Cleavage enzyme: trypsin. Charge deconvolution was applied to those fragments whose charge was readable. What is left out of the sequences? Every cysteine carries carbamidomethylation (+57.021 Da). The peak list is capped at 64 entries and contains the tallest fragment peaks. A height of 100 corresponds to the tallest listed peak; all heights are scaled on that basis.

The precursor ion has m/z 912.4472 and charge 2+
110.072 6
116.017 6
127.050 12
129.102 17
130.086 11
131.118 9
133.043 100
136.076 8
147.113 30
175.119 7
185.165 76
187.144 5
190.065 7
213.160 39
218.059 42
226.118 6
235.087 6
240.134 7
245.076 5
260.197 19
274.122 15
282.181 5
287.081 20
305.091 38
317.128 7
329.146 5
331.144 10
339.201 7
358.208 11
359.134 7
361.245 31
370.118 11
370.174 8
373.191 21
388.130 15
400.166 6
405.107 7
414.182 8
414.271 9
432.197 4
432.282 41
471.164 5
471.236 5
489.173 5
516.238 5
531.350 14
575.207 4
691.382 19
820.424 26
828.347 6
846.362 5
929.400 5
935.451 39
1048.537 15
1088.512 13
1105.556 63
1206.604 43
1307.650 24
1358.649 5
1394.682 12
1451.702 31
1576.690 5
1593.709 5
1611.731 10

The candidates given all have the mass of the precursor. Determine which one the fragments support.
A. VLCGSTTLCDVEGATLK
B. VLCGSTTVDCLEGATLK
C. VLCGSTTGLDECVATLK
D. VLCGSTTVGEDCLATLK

C, sequence VLCGSTTGLDECVATLK.

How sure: 0.99
Assigned peaks:
y1-H2O 129.10
y1-NH3 130.09
immonium C(cam) 133.04
y1 147.11
a2 185.17
int(CG-CO) 190.07
b2 213.16
int(CG) 218.06
int(DE) 245.08
y2 260.20
int(LC) 274.12
int(CGS-H2O) 287.08
int(CGS) 305.09
int(LCG) 331.14
y3 361.25
b3 373.19
int(DEC) 405.11
y4-H2O 414.27
y4 432.28
y5 531.35
y6 691.38
y7 820.42
y8 935.45
y9 1048.54
y10 1105.56
y11 1206.60
y12 1307.65
y13 1394.68
y14 1451.70
y15 1611.73